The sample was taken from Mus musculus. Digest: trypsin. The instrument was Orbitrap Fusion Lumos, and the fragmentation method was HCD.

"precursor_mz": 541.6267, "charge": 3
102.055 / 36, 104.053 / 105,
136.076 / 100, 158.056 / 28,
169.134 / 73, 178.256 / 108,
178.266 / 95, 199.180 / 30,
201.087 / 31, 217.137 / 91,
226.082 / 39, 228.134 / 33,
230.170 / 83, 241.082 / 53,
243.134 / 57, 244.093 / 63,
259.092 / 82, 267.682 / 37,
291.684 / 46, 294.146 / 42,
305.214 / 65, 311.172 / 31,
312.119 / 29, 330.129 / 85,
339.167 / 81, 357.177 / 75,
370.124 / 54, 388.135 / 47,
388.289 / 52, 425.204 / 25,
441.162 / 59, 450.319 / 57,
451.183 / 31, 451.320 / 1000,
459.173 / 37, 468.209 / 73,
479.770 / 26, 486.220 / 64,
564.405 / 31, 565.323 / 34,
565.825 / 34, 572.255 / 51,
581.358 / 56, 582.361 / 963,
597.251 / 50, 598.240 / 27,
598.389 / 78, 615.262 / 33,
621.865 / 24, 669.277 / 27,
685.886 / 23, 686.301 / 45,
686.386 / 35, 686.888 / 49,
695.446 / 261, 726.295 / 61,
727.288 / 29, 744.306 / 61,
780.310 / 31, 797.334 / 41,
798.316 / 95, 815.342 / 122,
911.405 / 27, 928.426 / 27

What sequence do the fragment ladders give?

Precursor: m/z 541.6267; charge: 3+; neutral mass: 1621.858 Da.

We read the y series from the C-terminus, starting from water plus a proton (19.018):
y1 451.320: +432.302 = K(+304.21)
y2 582.361: +131.041 = M
y3 695.446: +113.085 = L/I
The last y ion falls 927.42 short of MH+, which corresponds to an open gap

The b ions, taken from the N-terminus, build up from a proton (1.007):
b2 244.093: +243.086 = a mass that would fit D + Q, or E + N, or G + W
b3 357.177: +113.084 = L/I
b4 486.220: +129.043 = E
b5 615.262: +129.042 = E
b6 744.306: +129.044 = E
b7 815.342: +71.036 = A
b8 928.426: +113.084 = L/I
The last b ion falls 676.43 short of MH+ minus water, which corresponds to an open gap

That gives [gap 243.086]LEEEALLMK[TMTpro]; these steps do not settle the rest. Any L could be I.

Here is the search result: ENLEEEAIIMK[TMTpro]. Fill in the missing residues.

243.086: EN, 243.086 by calculation
Peptide mass: 1621.856 Da (calculated).

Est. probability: 99%
Annotation:
102.055	a1
104.053	imm. M
201.087	int. EA
226.082	b2-18
228.134	int. NL
241.082	int. EE-18
243.134	int. LE
244.093	b2
259.092	int. EE
291.684	y2(2+)
305.214	cleaved tag
312.119	int. EEA-18
330.129	int. EEA
339.167	b3-18
357.177	b3
370.124	int. EEE-18
388.135	int. EEE
451.320	y1
459.173	int. EEEA
468.209	b4-18
486.220	b4
582.361	y2
597.251	b5-18
598.240	b5-17
615.262	b5
695.446	y3
726.295	b6-18
744.306	b6
797.334	b7-18
798.316	b7-17
815.342	b7
911.405	b8-17
928.426	b8